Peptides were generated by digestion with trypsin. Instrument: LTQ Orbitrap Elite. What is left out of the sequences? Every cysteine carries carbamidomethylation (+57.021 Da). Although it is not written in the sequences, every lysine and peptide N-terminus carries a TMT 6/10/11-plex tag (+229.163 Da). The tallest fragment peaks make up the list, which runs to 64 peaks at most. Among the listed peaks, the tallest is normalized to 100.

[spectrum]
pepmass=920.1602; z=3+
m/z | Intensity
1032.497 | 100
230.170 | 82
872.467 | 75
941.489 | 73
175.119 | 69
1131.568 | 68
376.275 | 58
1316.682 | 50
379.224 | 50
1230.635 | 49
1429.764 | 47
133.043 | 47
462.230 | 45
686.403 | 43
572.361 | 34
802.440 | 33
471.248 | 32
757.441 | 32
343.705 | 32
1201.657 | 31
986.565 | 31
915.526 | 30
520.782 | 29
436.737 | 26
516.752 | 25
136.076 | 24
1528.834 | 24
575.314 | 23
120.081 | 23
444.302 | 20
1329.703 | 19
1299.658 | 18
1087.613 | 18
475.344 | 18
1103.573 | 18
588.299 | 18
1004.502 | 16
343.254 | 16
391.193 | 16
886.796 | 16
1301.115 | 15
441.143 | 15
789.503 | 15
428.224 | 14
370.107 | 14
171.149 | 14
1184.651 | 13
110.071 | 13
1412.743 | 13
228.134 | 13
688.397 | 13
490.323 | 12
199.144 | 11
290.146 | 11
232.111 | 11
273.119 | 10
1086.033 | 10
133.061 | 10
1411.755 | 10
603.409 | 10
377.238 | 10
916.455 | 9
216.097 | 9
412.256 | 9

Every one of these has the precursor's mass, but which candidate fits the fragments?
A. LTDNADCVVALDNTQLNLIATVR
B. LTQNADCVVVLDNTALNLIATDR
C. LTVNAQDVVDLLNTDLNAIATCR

LTQNADCVVVLDNTALNLIATDR, choice B. The number of matched b and y ions is 3 for A, 24 for B and 3 for C.

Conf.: 0.99
Matched peaks: 133.043 imm C(cam), 171.149 VV-CO internal, 175.119 y1, 199.144 VV internal, 216.097 NT internal, 228.134 LN internal, 230.170 intact tag, 273.119 y2-NH3, 290.146 y2, 343.254 b1, 391.193 y3, 412.256 ALNL internal, 444.302 b2, 462.230 y4, 572.361 b3, 575.314 y5, 686.403 b4, 688.397 y6, 757.441 b5, 802.440 y7, 872.467 b6, 915.526 y8, 986.565 y9, 1004.502 a7, 1032.497 b7, 1087.613 y10, 1103.573 a8, 1131.568 b8, 1201.657 y11, 1230.635 b9, 1299.658 y12-NH3, 1316.682 y12, 1329.703 b10, 1411.755 y13-H2O, 1412.743 y13-NH3, 1429.764 y13, 1528.834 y14